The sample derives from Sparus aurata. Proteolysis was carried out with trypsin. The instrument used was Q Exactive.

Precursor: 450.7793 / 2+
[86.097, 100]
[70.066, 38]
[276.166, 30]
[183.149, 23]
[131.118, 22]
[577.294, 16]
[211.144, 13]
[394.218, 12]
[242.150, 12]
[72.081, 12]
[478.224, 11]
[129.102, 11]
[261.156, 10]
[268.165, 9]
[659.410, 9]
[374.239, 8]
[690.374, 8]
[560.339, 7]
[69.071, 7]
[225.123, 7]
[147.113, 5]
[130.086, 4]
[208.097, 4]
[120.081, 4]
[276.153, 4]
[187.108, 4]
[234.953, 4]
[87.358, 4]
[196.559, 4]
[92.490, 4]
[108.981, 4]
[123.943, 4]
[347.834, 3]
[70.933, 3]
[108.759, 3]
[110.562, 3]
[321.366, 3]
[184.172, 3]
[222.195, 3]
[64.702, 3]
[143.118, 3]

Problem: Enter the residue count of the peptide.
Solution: It has 8 residues.

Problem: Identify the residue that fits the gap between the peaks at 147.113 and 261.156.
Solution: gap=114.043; residue=asparagine (N); residue mass=114.043

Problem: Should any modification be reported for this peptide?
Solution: No, none to report.

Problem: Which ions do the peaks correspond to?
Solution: y1 +K = 147.11; y2 +N = 261.16; y3 +L = 374.24; y5 +SV = 560.34; y6 +V = 659.41; b2 +IQ = 242.15; y1-H2O = 129.10; y1-NH3 = 130.09; b2-NH3 = 225.12; immonium V = 72.08; immonium L/I = 86.10

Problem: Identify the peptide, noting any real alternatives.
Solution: IQVSVLNK (confidence 98%)

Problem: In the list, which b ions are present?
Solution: b2.